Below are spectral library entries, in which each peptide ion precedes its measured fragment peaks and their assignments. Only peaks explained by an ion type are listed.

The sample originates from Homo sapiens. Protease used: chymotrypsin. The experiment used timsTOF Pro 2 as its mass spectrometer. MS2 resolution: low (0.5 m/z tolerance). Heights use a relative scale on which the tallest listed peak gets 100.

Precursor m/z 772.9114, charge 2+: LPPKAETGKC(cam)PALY
682.4 / 100% "b13^2+", 716.4 / 86% "y13^2+", 463.3 / 27% "y4", 636.4 / 21% "b6"
625.8 / 20% "b12^2+", 737.4 / 19% "b7", 922.5 / 18% "b9", 667.9 / 18% "y12^2+"
623.3 / 13% "y5", 1334.6 / 11% "y12", 794.4 / 10% "b8", 404.7 / 10% "y7^2+"
1065.6 / 8% "b10-NH3", 719.3 / 8% "b7-H2O", 507.4 / 7% "b5", 1335.7 / 6% "y12 isotope"
295.2 / 5% "y2", 1082.5 / 5% "b10"
Probability correct: 0.99

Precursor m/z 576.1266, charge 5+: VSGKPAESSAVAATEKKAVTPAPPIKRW
699.4 / 100% "y5", 796.5 / 93% "y6", 398.8 / 41% "y6^2+", 964.6 / 30% "y8"
779.5 / 25% "y6-NH3", 489.3 / 20% "y3", 756.4 / 19% "b8", 811.0 / 19% "y14^2+"
825.4 / 19% "b9-H2O", 914.5 / 19% "b10", 965.6 / 19% "y8 isotope", 451.3 / 15% "b5-H2O"
457.8 / 15% "b10^2+", 472.2 / 14% "y3-NH3", 540.3 / 13% "b6", 669.4 / 13% "b7"
355.3 / 12% "b4-NH3", 1104.6 / 12% "y21^2+", 861.5 / 12% "y15^2+", 585.4 / 11% "y4-NH3"
Probability correct: 0.99

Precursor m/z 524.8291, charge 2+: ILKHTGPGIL
804.5 / 100% "b8", 822.5 / 87% "y8", 459.3 / 62% "b9^2+ or y9-H2O^2+", 823.5 / 47% "y8 isotope"
805.5 / 42% "b8 isotope", 694.4 / 33% "y7", 917.6 / 25% "b9", 468.3 / 25% "y9^2+"
935.6 / 24% "y9", 786.5 / 24% "b8-H2O", 593.4 / 23% "b5", 456.3 / 22% "y5"
889.6 / 20% "a9", 402.8 / 20% "b8^2+ or y8-H2O^2+", 515.9 / 17% "prec-H2O^2+", 297.2 / 15% "b5^2+"
650.4 / 14% "b6", 492.4 / 11% "b4", 557.3 / 11% "y6", 355.3 / 8% "b3"
457.3 / 8% "y5 isotope", 399.3 / 8% "y4", 899.6 / 8% "b9-H2O", 474.3 / 7% "b4-H2O"
558.4 / 5% "y6 isotope", 695.4 / 4% "y7 isotope", 633.4 / 4% "b6-NH3"
Probability correct: 0.95
Alternative assignments: ILKHTGPGLL | 0.05

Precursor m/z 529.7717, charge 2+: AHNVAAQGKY
850.4 / 100% "y8", 749.4 / 57% "b8", 692.4 / 50% "b7", 209.1 / 47% "b2"
493.3 / 44% "b5", 851.4 / 40% "y8 isotope", 323.2 / 39% "b3", 520.8 / 36% "prec-H2O^2+"
564.3 / 35% "b6", 637.4 / 33% "y6", 367.2 / 28% "y3", 736.4 / 28% "y7"
693.4 / 20% "b7 isotope", 422.2 / 18% "b4", 750.4 / 14% "b8 isotope", 310.2 / 13% "y2"
565.3 / 13% "b6 isotope", 477.3 / 12% "y4-H2O", 495.3 / 10% "y4", 368.2 / 9% "y3 isotope"
877.5 / 9% "b9", 547.3 / 8% "b6-NH3", 566.3 / 8% "y5"
Probability correct: 0.99

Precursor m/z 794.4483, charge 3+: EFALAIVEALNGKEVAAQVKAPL
348.2 / 100% "b3", 925.5 / 98% "y18^2+", 869.0 / 85% "y17^2+", 961.6 / 55% "y19^2+"
443.3 / 54% "b4-H2O", 627.4 / 52% "b6-H2O", 514.3 / 52% "b5-H2O", 1017.6 / 42% "y20^2+"
532.3 / 41% "b5", 461.3 / 41% "b4", 645.4 / 39% "b6", 928.0 / 38% "b18^2+"
1077.6 / 36% "b21^2+", 662.9 / 35% "y13^2+", 655.4 / 34% "y6", 1053.1 / 29% "y21^2+"
828.6 / 25% "b16^2+", 819.5 / 22% "y16^2+ or b16-H2O^2+", 527.4 / 21% "y5", 605.9 / 21% "y12^2+ or b12-H2O^2+"
428.3 / 20% "y4", 755.0 / 20% "y15^2+", 944.5 / 17% "b9"
Probability correct: 0.99